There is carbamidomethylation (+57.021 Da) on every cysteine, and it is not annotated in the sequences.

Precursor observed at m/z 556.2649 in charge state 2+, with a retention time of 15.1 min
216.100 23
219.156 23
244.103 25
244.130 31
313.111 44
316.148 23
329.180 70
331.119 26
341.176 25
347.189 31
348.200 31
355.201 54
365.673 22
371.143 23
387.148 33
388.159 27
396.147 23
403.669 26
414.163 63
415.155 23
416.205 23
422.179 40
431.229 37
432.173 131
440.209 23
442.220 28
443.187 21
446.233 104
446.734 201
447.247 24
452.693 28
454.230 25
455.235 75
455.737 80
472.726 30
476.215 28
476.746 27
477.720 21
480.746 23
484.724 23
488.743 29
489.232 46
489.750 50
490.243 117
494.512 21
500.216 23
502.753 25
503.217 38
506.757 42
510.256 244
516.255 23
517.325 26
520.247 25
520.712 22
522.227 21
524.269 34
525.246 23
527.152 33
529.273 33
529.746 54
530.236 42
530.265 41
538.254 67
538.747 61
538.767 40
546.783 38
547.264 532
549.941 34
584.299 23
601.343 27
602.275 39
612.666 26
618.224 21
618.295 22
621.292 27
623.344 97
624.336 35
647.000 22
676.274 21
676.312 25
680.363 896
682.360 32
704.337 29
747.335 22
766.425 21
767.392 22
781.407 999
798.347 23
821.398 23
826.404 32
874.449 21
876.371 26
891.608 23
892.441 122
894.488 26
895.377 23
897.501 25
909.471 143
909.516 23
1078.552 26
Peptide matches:
- DSQTGLYEAK (secure)
PTMs: none
Elemental formula: C47H74N12O19
Error: -3.7 ppm
Matched intensity: 61%
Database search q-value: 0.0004
Precursor neutral mass: 1110.515 Da
Order taken from the database: D1-S2, E8-K10
Peak identities: y3 (347.189) | y4 (510.256) | y5 (623.344) | y6 (680.363) | y7 (781.407) | y8 (909.471) | y8++ (455.235) | b3 (331.119) | b4 (432.173) | b6 (602.275) | y3-H2O (329.180) | y8-NH3 (892.441) | y8-H2O++ (446.233) | y9-H2O++ (489.750) | y9-NH3++ (490.243) | b3-H2O (313.111) | b4-H2O (414.163) | b7-H2O (747.335) | b8-H2O (876.371) | parent-H2O++ (547.264) | y8++ iso1 (455.737)

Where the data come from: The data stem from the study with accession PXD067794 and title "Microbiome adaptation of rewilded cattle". The biological material was derived from Bos taurus. Sample details: material: feces; setting: rewilded free-ranging herd, forest and coastal foraging; extract: microbial cell protein, in-gel tryptic digest. The digest was prepared with trypsin. The experiment used timsTOF Pro as its mass spectrometer.